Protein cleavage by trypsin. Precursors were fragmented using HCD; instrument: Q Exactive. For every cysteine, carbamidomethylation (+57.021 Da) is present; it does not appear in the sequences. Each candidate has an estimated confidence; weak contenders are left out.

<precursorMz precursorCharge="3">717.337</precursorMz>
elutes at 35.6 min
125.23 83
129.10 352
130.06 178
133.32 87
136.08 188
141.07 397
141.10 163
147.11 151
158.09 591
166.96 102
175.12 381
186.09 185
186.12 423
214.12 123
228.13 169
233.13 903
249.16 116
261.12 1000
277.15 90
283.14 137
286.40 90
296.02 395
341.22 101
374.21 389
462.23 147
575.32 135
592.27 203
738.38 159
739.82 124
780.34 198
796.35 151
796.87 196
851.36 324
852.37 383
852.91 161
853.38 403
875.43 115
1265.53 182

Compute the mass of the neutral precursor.
2148.989 Da, calculated as (m/z − 1.00728) × 3.

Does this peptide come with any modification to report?
Nope.

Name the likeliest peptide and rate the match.
NAPYLLNVDCDHYINNSK
Est. probability: 99%

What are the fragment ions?
* 129.10 = y1-H2O
* 136.08 = imm Y
* 147.11 = y1
* 158.09 = a2
* 186.09 = b2
* 283.14 = b3
* 341.22 = LLN internal
* 374.21 = PYL internal
* 462.23 = y4
* 575.32 = y5
* 738.38 = y6
* 739.82 = y12²⁺
* 796.35 = y13²⁺
* 852.91 = y14²⁺
* 875.43 = y7
* 1265.53 = y10

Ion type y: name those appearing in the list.
y1, y4, y5, y6, y7, y10, y12, y13 and y14.